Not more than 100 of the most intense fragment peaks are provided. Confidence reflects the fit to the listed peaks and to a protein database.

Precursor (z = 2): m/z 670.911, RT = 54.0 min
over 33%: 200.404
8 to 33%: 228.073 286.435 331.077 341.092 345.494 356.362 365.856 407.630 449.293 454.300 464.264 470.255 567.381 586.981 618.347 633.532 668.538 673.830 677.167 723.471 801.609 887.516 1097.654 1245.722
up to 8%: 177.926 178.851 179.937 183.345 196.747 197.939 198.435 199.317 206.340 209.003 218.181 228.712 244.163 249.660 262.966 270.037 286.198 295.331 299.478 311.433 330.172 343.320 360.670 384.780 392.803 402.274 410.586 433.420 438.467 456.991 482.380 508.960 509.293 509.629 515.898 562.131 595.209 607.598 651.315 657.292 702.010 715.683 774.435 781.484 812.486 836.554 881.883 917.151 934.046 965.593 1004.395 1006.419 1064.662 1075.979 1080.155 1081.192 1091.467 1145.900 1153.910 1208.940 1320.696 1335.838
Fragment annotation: 244.163 -> y2 +PK | 454.300 -> y4 +PI | 567.381 -> y5 +I | 723.471 -> y7 +GV | 836.554 -> y8 +L | 965.593 -> y9 +E | 1064.662 -> y10 +V | 618.347 -> b5 | 774.435 -> b7 +GV | 887.516 -> b8 +I | 1097.654 -> b10 +PI
Sequence: YLVELGVIPIPK (prob. 90%)
Elemental formula: C66H109N13O16
Calculated monoisotopic mass: 1339.8115 Da
Share of listed intensity explained: 15%
Backbone bonds with an ion: 7 of 11
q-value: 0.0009
Taxon: Bombyx mori
Observed mass: 1339.807 Da
Order not fixed by the main ion series: Y1-L2, G6-V7, P9-I10, P11-K12

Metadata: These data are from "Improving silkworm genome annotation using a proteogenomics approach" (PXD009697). Taxonomy: Bombyx mori. The proteins were cleaved with trypsin. Instrument for these spectra: LTQ Orbitrap.